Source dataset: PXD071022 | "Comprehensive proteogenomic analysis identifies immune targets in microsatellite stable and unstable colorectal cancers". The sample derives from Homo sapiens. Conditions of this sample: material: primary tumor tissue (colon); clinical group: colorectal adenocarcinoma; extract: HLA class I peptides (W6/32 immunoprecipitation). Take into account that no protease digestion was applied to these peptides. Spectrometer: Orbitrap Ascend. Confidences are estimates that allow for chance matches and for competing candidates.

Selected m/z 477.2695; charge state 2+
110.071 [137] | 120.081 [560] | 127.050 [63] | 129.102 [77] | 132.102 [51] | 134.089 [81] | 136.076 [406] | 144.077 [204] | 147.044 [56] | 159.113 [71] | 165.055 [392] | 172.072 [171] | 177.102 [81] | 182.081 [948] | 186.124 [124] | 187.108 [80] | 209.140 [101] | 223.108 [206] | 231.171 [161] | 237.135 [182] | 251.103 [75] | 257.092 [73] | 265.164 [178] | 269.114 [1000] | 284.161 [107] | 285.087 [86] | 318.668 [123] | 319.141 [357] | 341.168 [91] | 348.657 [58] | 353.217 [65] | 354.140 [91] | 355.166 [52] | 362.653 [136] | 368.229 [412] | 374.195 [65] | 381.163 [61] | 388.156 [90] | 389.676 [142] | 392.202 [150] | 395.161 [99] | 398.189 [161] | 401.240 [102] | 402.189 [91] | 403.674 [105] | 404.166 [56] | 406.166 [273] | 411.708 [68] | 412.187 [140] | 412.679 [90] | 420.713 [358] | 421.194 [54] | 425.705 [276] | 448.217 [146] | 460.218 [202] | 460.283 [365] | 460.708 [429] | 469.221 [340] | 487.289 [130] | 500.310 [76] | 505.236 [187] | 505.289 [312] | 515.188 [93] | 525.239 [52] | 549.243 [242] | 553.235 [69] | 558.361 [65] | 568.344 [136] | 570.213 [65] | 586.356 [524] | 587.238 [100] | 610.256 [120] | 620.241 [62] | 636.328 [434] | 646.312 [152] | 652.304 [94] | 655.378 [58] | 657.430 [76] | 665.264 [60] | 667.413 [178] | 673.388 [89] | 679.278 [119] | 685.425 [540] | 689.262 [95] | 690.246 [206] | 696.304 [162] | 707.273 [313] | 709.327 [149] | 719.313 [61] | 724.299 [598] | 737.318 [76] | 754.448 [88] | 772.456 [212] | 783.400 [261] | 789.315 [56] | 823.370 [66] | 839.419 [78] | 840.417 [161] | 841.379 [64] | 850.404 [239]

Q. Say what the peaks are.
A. y1+ = 182.081, y2+ = 269.114, b2+ = 186.124, b5+ = 487.289, b6+ = 586.356, b7+ = 685.425, b8+ = 772.456, y2-H2O+ = 251.103, b6-H2O+ = 568.344, b7-H2O+ = 667.413, b8-H2O+ = 754.448, a6+ = 558.361, a7+ = 657.430, int(TSLV) = 401.240, immonium Y = 136.076

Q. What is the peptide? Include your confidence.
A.
1. GKTSLVVSY [85%]
2. GKSSLIVSY [10%]
More than one peptide fits the precursor and some of the fragments.
Probable second peptide in the scan: NGFMHHVL, 2+, precursor 477.73. Ions: y1+ = 132.102, b2+ = 172.072, y2+ = 231.171, b3+ = 319.141, y3+ = 368.229, y4+ = 505.289, b5+ = 587.238, y5+ = 636.328, b6+ = 724.299, y6+ = 783.400, b7+ = 823.370, y7+ = 840.417